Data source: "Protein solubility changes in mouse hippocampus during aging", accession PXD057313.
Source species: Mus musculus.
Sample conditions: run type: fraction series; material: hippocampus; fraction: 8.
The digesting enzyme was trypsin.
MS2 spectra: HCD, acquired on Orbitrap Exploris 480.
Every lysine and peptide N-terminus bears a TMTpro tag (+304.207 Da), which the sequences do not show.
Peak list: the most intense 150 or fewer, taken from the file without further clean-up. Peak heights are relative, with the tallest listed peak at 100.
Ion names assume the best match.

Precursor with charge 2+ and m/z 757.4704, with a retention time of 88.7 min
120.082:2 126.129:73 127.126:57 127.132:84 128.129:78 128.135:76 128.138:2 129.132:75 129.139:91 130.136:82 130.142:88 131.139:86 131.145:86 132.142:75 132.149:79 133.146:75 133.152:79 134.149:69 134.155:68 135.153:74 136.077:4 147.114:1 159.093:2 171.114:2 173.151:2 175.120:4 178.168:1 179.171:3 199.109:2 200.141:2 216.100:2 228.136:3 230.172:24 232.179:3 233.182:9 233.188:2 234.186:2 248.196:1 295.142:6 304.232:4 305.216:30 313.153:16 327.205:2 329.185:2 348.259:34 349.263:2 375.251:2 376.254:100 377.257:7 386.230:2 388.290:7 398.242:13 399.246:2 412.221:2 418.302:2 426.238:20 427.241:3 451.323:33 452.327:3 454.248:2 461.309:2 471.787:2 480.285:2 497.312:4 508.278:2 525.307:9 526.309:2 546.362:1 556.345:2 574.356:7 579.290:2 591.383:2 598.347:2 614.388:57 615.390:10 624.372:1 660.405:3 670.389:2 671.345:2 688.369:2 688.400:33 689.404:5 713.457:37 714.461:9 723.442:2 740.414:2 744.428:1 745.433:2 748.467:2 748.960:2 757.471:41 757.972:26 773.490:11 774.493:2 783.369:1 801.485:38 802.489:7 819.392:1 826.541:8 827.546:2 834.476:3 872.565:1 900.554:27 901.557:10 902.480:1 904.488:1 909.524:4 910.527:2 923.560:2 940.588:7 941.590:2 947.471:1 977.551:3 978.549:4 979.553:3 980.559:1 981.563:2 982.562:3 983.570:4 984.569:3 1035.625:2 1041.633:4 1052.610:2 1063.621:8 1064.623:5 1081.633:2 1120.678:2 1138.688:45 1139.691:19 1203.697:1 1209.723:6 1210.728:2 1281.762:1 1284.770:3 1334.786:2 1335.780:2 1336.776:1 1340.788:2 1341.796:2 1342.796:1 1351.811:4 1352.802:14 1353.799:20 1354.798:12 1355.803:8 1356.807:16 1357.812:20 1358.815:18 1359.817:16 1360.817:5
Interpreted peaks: [(451.323, "y1"), (614.388, "y2"), (713.457, "y3"), (826.541, "y4"), (940.588, "y5"), (1041.633, "y6"), (1138.688, "y7"), (376.254, "b1"), (574.356, "b3"), (688.400, "b4"), (801.485, "b5"), (900.554, "b6"), (1063.621, "b7"), (923.560, "y5-NH3"), (1120.678, "y7-H2O"), (556.345, "b3-H2O"), (670.389, "b4-H2O"), (348.259, "a1"), (546.362, "a3"), (660.405, "a4"), (773.490, "a5"), (872.565, "a6"), (1035.625, "a7"), (748.467, "precursor-H2O++"), (748.960, "precursor-NH3++"), (757.471, "precursor++"), (171.114, "int PT-CO"), (199.109, "int PT"), (200.141, "int NI-CO"), (216.100, "int TN"), (228.136, "int NI"), (295.142, "int PTN-H2O"), (313.153, "int PTN"), (327.205, "int NIV"), (329.185, "int TNI"), (426.238, "int PTNI"), (525.307, "int PTNIV"), (688.369, "int PTNIVY"), (136.077, "imm(Y)"), (305.216, "whole tag"), (126.129, "tag reporter"), (127.126, "tag reporter"), (127.132, "tag reporter"), (128.129, "tag reporter"), (128.135, "tag reporter"), (128.138, "tag reporter"), (129.132, "tag reporter"), (129.139, "tag reporter"), (130.136, "tag reporter"), (130.142, "tag reporter"), (131.139, "tag reporter"), (131.145, "tag reporter"), (132.142, "tag reporter"), (132.149, "tag reporter"), (133.146, "tag reporter"), (133.152, "tag reporter"), (134.149, "tag reporter"), (134.155, "tag reporter"), (135.153, "tag reporter"), (349.263, "a1 isotope"), (377.257, "b1 isotope"), (427.241, "int PTNI isotope"), (452.327, "y1 isotope"), (526.309, "int PTNIV isotope"), (615.390, "y2 isotope"), (689.404, "b4 isotope"), (714.461, "y3 isotope"), (757.972, "precursor++ isotope"), (774.493, "a5 isotope"), (802.489, "b5 isotope"), (827.546, "y4 isotope"), (901.557, "b6 isotope"), (941.590, "y5 isotope"), (1064.623, "b7 isotope"), (1139.691, "y7 isotope")]
Peptide matches:
#1 APTNIVYK, 99%
Mods: only the fixed ones; Formula: C58[13C]14H118N12[15N]4O18; Calculated monoisotopic mass: 1512.9161 Da; Precursor error: +6.7 ppm; Explained intensity: 87%; Bond coverage: 7 of 7; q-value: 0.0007; Measured neutral mass: 1512.926 Da; Order not shown by the fragments: none